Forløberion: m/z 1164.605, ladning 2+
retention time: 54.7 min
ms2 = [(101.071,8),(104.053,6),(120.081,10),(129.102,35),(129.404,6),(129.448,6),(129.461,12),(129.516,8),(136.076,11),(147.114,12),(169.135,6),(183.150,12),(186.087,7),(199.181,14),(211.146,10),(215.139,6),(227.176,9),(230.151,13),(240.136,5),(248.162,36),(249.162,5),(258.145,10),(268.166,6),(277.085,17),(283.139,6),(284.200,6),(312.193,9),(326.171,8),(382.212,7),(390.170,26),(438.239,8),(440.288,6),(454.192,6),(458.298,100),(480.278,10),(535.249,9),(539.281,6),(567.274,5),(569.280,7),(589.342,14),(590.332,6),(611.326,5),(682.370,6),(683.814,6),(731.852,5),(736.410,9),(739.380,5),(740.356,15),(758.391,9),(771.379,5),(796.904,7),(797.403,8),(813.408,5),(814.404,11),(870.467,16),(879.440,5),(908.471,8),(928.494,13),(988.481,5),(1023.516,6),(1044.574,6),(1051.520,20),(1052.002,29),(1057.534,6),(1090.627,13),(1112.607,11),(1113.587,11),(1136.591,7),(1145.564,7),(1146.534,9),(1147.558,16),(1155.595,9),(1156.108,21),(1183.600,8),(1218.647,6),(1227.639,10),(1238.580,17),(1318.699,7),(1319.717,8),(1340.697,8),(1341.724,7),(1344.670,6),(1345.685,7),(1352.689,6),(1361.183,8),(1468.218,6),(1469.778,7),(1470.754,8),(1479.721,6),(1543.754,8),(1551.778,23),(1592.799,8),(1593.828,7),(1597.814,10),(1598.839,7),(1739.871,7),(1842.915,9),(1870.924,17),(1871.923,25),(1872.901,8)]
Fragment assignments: imm. Q 101.071 | imm. M 104.053 | imm. F 120.081 | y1-H2O 129.102 | y1 147.114 | a2 199.181 | b2 227.176 | y2-H2O 230.151 | y2 248.162 | b3 284.200 | PIT internal 312.193 | y4-H2O 440.288 | y4 458.298 | b6-NH3 567.274 | y5 589.342 | y6 736.410 | y16^2 908.471 | b9 988.481 | y19^2 1051.520 | y10 1090.627 | precursor-H2O^2 1155.595 | precursor-NH3^2 1156.108 | y11 1227.639 | b11 1238.580 | y13 1469.778 | b14 1479.721 | b15 1592.799 | y14 1597.814 | b16 1739.871 | a17 1842.915 | b17 1870.924 | b17+i 1871.923
Sequence: LIGNDAFQEIDALGIFMPITK with a sodium ion in place of a proton (+21.982 Da); the site is not settled (confidence 90%)
Source protein: Acetolactate synthase (ilvB, Q6LZH8); Protein's organism: Methanococcus maripaludis

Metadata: The study covers Nitratidesulfovibrio vulgaris str. Hildenborough and Methanococcus maripaludis S2. Sample details: treatment: monoculture; material: whole cells; medium: CCMA medium, anaerobic, 37 °C; time: stationary phase. Proteolysis: trypsin. Peptides were fragmented with HCD and the spectra were recorded on Orbitrap Exploris 480.